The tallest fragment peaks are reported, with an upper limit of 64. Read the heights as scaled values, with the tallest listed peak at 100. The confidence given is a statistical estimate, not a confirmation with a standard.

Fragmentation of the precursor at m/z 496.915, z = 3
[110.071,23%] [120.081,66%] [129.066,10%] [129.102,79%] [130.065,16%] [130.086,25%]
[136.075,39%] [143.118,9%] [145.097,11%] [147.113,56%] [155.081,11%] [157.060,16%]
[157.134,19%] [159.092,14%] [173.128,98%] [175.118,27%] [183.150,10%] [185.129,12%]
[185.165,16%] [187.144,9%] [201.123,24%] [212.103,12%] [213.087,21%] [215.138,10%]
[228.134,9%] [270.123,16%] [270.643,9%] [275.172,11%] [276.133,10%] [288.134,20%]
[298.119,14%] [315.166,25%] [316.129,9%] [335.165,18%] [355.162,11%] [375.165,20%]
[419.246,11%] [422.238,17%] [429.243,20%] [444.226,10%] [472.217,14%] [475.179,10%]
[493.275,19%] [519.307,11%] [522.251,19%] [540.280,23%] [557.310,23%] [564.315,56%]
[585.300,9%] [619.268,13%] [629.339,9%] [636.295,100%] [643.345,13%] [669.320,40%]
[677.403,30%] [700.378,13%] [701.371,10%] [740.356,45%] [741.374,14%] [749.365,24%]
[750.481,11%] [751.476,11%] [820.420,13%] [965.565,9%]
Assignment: KADPQEAINCLMR [0.99]
PTMs: none
Calculated monoisotopic mass: 1487.7225 Da
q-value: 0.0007
Explained peaks: y1 at 175.118, y3 at 419.246, y4 at 522.251, y5 at 636.295, y6 at 749.365, y7 at 820.420, b3 at 315.166, b5 at 540.280, b5++ at 270.643, b6 at 669.320, b6++ at 335.165, b7 at 740.356, y5-NH3 at 619.268, int PQE at 355.162, int INCL at 444.226

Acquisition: The study covers Homo sapiens and Mus musculus. Sample conditions: strain: C57BL/6; material: cerebellum; genotype: Sacs knockout; extract: whole tissue lysate (8 M urea); method: Orbitrap Exploris 480. The proteins were cleaved with trypsin. Acquired with HCD fragmentation.